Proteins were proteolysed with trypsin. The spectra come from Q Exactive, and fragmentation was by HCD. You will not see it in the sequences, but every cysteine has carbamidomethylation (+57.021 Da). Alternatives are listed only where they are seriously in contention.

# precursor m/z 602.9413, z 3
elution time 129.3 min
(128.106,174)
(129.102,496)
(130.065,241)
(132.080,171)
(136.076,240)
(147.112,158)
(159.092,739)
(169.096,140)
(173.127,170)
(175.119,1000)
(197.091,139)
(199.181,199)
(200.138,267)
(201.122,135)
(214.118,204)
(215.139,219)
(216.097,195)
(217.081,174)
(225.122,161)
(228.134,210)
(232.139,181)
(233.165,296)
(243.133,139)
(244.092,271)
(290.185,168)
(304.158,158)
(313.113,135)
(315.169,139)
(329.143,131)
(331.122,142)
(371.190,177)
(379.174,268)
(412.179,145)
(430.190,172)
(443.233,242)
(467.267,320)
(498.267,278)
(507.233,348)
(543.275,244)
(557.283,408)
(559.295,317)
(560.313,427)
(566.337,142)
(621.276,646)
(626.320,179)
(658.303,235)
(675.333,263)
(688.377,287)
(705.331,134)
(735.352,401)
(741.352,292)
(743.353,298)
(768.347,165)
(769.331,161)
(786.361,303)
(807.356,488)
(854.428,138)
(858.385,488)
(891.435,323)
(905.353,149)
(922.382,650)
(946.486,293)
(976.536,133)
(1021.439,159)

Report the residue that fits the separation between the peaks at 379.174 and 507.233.
A residue mass of 128.059, that of glutamine (Q), matches the observed gap of 128.059.

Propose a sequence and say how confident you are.
VNDTLDQVDWNQM[Oxidation]GR
Assignment confidence: 0.99

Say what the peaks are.
175.119 y1
159.092 imm(W)
922.382 y7
621.276 y5
858.385 y7-CH4SO
807.356 y6
507.233 y4
786.361 b7
743.353 y6-CH4SO
379.174 y3
543.275 b5
443.233 y4-CH4SO
658.303 b6
214.118 b2
232.139 y2
430.190 b4
768.347 b7-H2O
769.331 b7-NH3
1021.439 y8
905.353 y7-NH3
412.179 b4-H2O
331.122 int(NDT)
197.091 b2-NH3
313.113 int(NDT-H2O)
329.143 b3